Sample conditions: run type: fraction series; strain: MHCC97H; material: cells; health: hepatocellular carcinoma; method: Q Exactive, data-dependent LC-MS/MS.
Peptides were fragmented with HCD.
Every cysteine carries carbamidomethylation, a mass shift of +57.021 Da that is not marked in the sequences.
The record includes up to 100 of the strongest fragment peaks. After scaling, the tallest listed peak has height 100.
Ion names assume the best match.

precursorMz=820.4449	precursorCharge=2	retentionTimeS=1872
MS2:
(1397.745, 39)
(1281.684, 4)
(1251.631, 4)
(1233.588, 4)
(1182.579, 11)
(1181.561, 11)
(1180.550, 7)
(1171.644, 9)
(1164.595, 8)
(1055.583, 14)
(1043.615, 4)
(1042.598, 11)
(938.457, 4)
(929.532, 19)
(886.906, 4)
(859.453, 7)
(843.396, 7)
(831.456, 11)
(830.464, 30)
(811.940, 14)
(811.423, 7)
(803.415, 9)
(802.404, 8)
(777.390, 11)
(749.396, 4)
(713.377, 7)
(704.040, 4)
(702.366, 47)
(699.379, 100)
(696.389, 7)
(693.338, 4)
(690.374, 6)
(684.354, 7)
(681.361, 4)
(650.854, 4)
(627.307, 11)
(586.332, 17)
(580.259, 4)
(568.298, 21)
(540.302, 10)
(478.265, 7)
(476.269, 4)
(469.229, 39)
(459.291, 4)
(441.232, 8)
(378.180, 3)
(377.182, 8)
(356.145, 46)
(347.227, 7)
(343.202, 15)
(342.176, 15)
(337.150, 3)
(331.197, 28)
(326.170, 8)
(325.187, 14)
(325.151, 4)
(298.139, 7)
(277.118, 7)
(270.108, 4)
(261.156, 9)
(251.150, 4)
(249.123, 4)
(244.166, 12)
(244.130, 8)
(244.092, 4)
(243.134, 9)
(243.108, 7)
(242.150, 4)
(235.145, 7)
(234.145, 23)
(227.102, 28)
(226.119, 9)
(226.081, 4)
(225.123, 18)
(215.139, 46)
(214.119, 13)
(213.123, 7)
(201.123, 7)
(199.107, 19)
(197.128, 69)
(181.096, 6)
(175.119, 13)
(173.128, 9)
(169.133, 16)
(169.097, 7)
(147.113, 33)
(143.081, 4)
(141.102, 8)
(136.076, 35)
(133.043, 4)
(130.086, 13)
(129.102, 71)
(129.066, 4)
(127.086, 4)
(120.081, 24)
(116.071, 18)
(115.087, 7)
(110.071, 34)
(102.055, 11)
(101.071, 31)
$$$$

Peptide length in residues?
The peptide has 14 residues.

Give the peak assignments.
147.113 -> y1, 234.145 -> y2, 347.227 -> y3, 476.269 -> y4, 702.366 -> y6, 830.464 -> y7, 929.532 -> y8, 1042.598 -> y9, 1171.644 -> y10, 586.332 -> y10^2, 650.854 -> y11^2, 1397.745 -> y12, 699.379 -> y12^2, 243.134 -> b2, 469.229 -> b4, 129.102 -> y1-18, 130.086 -> y1-17, 684.354 -> y6-18, 690.374 -> y12-18^2, 225.123 -> b2-18, 580.259 -> b5-18, 693.338 -> b6-18, 116.071 -> a1, 215.139 -> a2, 441.232 -> a4, 811.940 -> prec-17^2, 326.170 -> int. VPE, 356.145 -> int. PEE, 568.298 -> int. PEELV, 696.389 -> int. PEELVK, 102.055 -> E immonium

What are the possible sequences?
(ac)-TVPEELVKPEELSK [firm]

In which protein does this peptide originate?
Pre-mRNA-processing factor 19 (PRPF19, Q9UMS4), residues 193 to 206.

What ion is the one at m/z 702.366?
Assignment for m/z 702.366: y6, i.e. the last 6 residues (PEELSK), charge 1+.